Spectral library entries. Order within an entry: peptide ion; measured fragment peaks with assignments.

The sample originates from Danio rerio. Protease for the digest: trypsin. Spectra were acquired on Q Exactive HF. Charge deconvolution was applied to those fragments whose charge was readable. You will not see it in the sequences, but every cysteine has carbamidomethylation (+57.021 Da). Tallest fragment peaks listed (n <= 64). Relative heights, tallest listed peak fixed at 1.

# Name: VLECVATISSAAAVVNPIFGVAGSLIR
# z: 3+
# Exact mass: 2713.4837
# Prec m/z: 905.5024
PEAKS
197.129/0.02; 200.141/0.01; 211.144/0.05 internal-PI; 212.103/0.02 internal-NP;
213.160/0.07 b2; 214.118/0.03 internal-VN; 242.148/0.02; 243.133/0.01 internal-LE;
268.167/0.01; 276.135/0.02; 288.202/0.02 y2; 325.187/0.03 internal-NPI;
332.160/0.01; 342.203/0.03 b3; 370.172/0.01; 388.183/0.02;
400.223/0.02; 411.225/0.02; 487.251/0.03; 502.235/0.03 b4;
521.767/0.03; 531.267/0.02; 545.345/0.07 y5; 573.281/0.01;
584.304/0.03; 586.321/0.02; 616.379/0.12 y6; 637.331/0.03;
656.306/0.02; 672.339/0.06 b6; 674.323/0.02; 686.860/0.02;
715.446/0.05 y7; 754.413/0.02; 755.377/0.04 b7-18; 772.468/0.27 y8;
825.495/0.02; 868.462/0.11 b8-18; 886.472/0.04 b8; 887.457/0.02;
919.537/0.38 y9; 1024.516/0.06; 1024.527/0.02; 1032.624/0.07 y10;
1113.565/0.21 b11-18; 1113.574/0.04; 1129.674/1.00 y11; 1131.568/0.09 b11;
1132.652/0.02; 1144.571/0.02; 1184.575/0.01; 1198.669/0.04;
1202.613/0.29 b12; 1204.604/0.04; 1226.685/0.02 y12-17; 1243.719/0.59 y12;
1254.682/0.12; 1256.663/0.02; 1273.622/0.03; 1274.640/0.06;
1342.791/0.26 y13; 1344.780/0.04; 1353.740/0.07; 1441.836/0.07
Match confidence: near certain, 99%

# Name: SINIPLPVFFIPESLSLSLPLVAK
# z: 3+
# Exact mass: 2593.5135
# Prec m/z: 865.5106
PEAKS
183.113/0.03 b2-18; 183.150/0.06 internal-IP-28; 197.129/0.04 internal-PV; 199.095/0.04;
200.140/0.15 y2-18; 201.124/0.21 b2; 202.082/0.03; 211.145/0.11 internal-IP;
215.643/0.09; 217.107/0.04; 218.150/0.09 y2; 227.103/0.10 internal-PE;
228.134/0.08 internal-IN; 270.146/0.03; 274.121/0.07; 295.144/0.02 internal-FF;
296.125/0.05 internal-PES-18; 310.212/0.07 internal-LPV; 314.136/0.08 internal-PES; 315.167/0.65 b3;
317.217/0.05 y3; 344.197/0.08 internal-PVF; 389.180/0.04; 400.256/0.13 a4;
407.266/0.09 internal-PLPV; 409.210/0.05; 428.251/0.13 b4; 463.272/0.04;
491.264/0.22 internal-PVFF; 496.244/0.04; 527.357/0.39 y5; 554.333/0.06 internal-PLPVF;
576.353/0.04; 604.351/0.24 internal-PVFFI; 640.440/0.14 y6; 673.404/0.04;
677.402/0.06 y13(2+); 677.909/0.06 y13(2+) 13C; 701.404/0.27 internal-PLPVFF; 727.472/0.32 y7;
737.363/0.03; 814.487/0.25; 834.512/0.03 b8; 840.553/0.15 y8;
880.455/0.03; 884.896/0.03; 927.593/0.38 y9; 950.508/0.04;
977.450/0.04; 981.570/0.03 b9; 1040.668/0.03 y10; 1097.579/0.04;
1110.629/0.05 b10-18; 1127.729/0.09; 1128.675/0.10; 1129.658/0.03;
1224.681/0.03; 1228.603/0.04; 1241.700/0.04; 1256.740/0.04 y12;
1335.785/0.03 y13-18; 1353.800/1.00 y13; 1466.878/0.05 y14; 1614.989/0.03
Match confidence: near certain, 99%

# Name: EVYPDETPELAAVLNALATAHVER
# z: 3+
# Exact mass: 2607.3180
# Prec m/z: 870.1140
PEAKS
183.113/0.05; 183.150/0.05; 185.092/0.08; 199.179/0.04;
200.140/0.05; 201.124/0.33 a2; 211.146/0.05; 213.087/0.21;
215.140/0.08; 217.254/0.16; 219.150/0.15; 223.108/0.07;
227.102/0.07; 228.135/0.07; 229.119/0.34 b2; 230.114/1.00;
247.145/0.12; 270.181/0.06; 313.151/0.06; 341.142/0.06;
342.135/0.10; 403.232/0.06 y3; 416.200/0.05; 443.178/0.14 internal-PDET;
474.232/0.09; 499.214/0.05; 502.224/0.05; 504.250/0.08;
541.295/0.08 y10(2+); 559.250/0.10; 598.796/0.12; 611.334/0.08 y5;
613.297/0.13; 615.314/0.07; 635.335/0.04; 661.342/0.07;
712.372/0.18 y6; 715.339/0.08; 730.338/0.11; 731.358/0.07;
742.304/0.09; 783.407/0.30 y7; 809.440/0.06; 813.383/0.05;
820.460/0.06; 896.483/0.26 y8; 911.467/0.06; 967.530/0.18 y9;
979.504/0.10; 988.456/0.10; 1010.491/0.06; 1081.568/0.32 y10;
1109.079/0.12 y21(2+); 1109.568/0.20; 1139.576/0.18; 1194.650/0.39 y11;
1196.593/0.37; 1198.581/0.07; 1293.727/0.11 y12; 1364.749/0.12 y13;
1365.735/0.10; 1435.790/0.07 y14; 1774.972/0.35 y17; 2376.481/0.05
Match confidence: near certain, 99%